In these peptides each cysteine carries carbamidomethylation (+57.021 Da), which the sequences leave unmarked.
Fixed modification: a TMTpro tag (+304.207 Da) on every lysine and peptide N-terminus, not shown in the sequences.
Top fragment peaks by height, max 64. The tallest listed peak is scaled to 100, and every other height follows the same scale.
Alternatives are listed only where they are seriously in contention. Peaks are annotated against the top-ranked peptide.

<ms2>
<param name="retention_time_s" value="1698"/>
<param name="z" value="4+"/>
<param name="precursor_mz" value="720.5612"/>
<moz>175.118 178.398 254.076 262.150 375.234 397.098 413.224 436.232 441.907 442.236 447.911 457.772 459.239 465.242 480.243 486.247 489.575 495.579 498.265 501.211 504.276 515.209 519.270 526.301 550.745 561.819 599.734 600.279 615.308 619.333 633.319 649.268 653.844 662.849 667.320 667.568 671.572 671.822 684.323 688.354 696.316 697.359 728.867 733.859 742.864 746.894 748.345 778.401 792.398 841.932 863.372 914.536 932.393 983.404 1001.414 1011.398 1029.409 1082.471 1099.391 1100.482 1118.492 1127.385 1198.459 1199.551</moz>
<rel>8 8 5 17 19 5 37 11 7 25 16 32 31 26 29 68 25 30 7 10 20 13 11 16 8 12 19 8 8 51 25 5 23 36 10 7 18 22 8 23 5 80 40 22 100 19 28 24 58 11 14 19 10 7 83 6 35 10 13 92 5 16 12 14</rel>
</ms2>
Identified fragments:
| m/z | ion |
|---|---|
| 175.118 | y1 |
| 262.150 | y2 |
| 375.234 | y3 |
| 504.276 | y4 |
| 633.319 | y5 |
| 748.345 | y6 |
| 863.372 | y7 |
| 914.536 | b5 |
| 457.772 | b5^2 |
| 526.301 | b6^2 |
| 561.819 | b7^2 |
| 619.333 | b8^2 |
| 413.224 | b8^3 |
| 662.849 | b9^2 |
| 442.236 | b9^3 |
| 742.864 | b10^2 |
| 495.579 | b10^3 |
| 792.398 | b11^2 |
| 841.932 | b12^2 |
| 615.308 | y5-H2O |
| 932.393 | y8-H3PO4 |
| 1099.391 | y9-H3PO4 |
| 1198.459 | y10-H3PO4 |
| 599.734 | y10-H3PO4^2 |
| 649.268 | y11-H3PO4^2 |
| 653.844 | b9-H2O^2 |
| 733.859 | b10-H2O^2 |
Assignment: RLPQDHADSCVVS[+79.9663]S[+79.9663]DDEELSR
Estimated confidence: 0.99
Alternative assignments: none in contention
Share of listed intensity explained: 45% | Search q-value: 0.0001 | Order not shown by the fragments: R1-D5

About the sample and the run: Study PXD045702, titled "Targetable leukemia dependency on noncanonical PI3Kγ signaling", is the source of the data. The biological material was derived from Homo sapiens. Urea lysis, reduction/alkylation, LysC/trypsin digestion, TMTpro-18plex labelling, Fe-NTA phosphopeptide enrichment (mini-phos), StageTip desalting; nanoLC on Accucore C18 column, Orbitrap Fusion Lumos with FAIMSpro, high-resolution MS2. Conditions of this sample: extract: phosphopeptide enrichment (Fe-NTA). The digest was prepared with trypsin. MS2 spectra: HCD, acquired on Orbitrap Fusion Lumos.